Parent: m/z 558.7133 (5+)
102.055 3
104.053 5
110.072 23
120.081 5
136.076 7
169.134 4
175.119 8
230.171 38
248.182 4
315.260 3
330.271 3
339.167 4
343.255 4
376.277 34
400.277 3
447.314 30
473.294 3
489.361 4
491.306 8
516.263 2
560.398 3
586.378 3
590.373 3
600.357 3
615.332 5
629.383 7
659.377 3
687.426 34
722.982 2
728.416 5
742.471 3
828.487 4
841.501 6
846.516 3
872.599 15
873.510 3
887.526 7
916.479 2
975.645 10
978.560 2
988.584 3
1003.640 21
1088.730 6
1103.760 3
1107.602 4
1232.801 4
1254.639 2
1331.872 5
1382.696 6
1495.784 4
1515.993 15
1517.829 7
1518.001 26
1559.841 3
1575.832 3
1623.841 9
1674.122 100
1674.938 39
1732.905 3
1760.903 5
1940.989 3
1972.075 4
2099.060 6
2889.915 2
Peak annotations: {"y1 +K[TMT6plex]": 376.277, "y2 +A": 447.314, "y3 +I": 560.398, "b3 +[TMT6plex]-DGN": 516.263, "b4 +V": 615.332, "b5 +L": 728.416, "b6 +L": 841.501, "b7 +H": 978.560, "b8 +E": 1107.602, "b9 +M[Oxidation]": 1254.639, "b10 +Q": 1382.696, "b11 +I": 1495.784, "b12 +Q": 1623.841, "b13 +H": 1760.903, "b12-CH4SO": 1559.841, "b15-H2O": 1940.989, "b17-H2O": 2099.060, "a13": 1732.905, "E immonium": 102.055, "M immonium": 104.053, "H immonium": 110.072, "whole tag": 230.171}
Proposed peptide: [TMT6plex]-DGNVLLHEM[Oxidation]QIQHPTASLIAK[TMT6plex] (very strong)
Modifications: a TMT 6/10/11-plex tag on the N-terminus, oxidation on M9 and a TMT 6/10/11-plex tag on K21
Formula: C117[13C]8H207N31[15N]2O36S
Precursor mass error: -0.4 ppm
Intensity explained: 34%
Protein match: T-complex protein 1 subunit zeta (CCT6A, P40227)
Residues: 59-79
Organism: Homo sapiens
Order not shown by the fragments: D1-N3, P14-L18

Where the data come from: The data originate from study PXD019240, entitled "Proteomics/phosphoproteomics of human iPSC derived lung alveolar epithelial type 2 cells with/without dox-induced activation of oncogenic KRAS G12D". The sample analysed here came from Homo sapiens. Sample conditions: strain: iPSC line with NKX2-1 GFP and SFTPC tdTomato reporters; material: iPSC-derived alveolar epithelial type 2 cells; genotype: doxycycline-inducible KRAS G12D in AAVS1; extract: whole proteome; tmt mix: doxycycline vs vehicle. Digestion of the proteins employed trypsin. Instrument of acquisition: Q Exactive HF-X. Note that fragments of known charge are reported as if singly charged.